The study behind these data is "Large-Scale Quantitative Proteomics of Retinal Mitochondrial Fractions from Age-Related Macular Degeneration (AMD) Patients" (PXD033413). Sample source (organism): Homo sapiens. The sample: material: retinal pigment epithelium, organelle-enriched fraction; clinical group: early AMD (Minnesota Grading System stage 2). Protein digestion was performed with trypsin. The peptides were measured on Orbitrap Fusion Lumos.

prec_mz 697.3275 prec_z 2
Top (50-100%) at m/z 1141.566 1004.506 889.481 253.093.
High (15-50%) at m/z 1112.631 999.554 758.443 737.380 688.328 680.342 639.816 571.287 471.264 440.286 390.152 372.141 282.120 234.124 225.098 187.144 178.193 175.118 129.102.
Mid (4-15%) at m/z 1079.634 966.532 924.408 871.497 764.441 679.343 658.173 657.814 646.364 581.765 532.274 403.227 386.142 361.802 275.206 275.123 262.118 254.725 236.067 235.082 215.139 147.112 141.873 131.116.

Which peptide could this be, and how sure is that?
{"DHHDMLLEVER": 0.99}

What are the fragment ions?
175.118 y1 +R
403.227 y3 +VE
532.274 y4 +E
758.443 y6 +LL
889.481 y7 +M
1004.506 y8 +D
1141.566 y9 +H
571.287 y9²⁺
639.816 y10²⁺ +H
253.093 b2 +DH
390.152 b3 +H
235.082 b2-H2O
372.141 b3-H2O
225.098 a2
688.328 precursor-H2O²⁺
275.123 int(HH)

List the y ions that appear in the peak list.
y1, y3, y4, y6, y7, y8, y9 and y10.

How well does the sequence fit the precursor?
Taking 697.3301 as the calculated m/z, the error equals -3.7 ppm.